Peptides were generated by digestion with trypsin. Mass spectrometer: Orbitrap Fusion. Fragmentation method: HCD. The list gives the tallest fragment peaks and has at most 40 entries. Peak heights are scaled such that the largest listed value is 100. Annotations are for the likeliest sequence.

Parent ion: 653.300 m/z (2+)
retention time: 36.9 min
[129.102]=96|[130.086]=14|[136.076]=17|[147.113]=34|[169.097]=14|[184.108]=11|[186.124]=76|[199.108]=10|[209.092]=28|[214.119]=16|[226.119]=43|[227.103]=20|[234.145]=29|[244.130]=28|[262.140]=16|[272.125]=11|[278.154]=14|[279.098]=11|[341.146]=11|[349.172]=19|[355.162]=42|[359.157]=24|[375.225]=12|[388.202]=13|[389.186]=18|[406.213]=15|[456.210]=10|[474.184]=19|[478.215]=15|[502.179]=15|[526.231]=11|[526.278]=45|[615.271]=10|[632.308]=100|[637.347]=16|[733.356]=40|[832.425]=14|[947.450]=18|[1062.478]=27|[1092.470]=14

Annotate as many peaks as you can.
y1+ +K: 147.113
y2+ +M: 278.154
y3+ +Q: 406.213
y5+ +PE: 632.308
y6+ +T: 733.356
y7+ +V: 832.425
y8+ +D: 947.450
y9+ +N(+0.98): 1062.478
b2+ +DK: 244.130
b3+ +N(+0.98): 359.157
b4+ +D: 474.184
y1-H2O+: 129.102
y1-NH3+: 130.086
y3-H2O+: 388.202
y3-NH3+: 389.186
b2-H2O+: 226.119
b2-NH3+: 227.103
b3-H2O+: 341.146
TP internal: 199.108
PEQ internal: 355.162
TPEQ internal: 456.210

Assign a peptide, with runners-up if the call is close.
DKN(+0.98)DVTPEQMK
Conf.: very high

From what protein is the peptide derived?
Septum site-determining protein MinD (minD, D5RC51), residues 94 to 104.

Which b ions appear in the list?
b2, b3 and b4.

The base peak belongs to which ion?
The m/z 632.308 peak is y5+, meaning the last 5 residues (PEQMK), charge 1+.

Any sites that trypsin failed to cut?
1 skipped, after K2.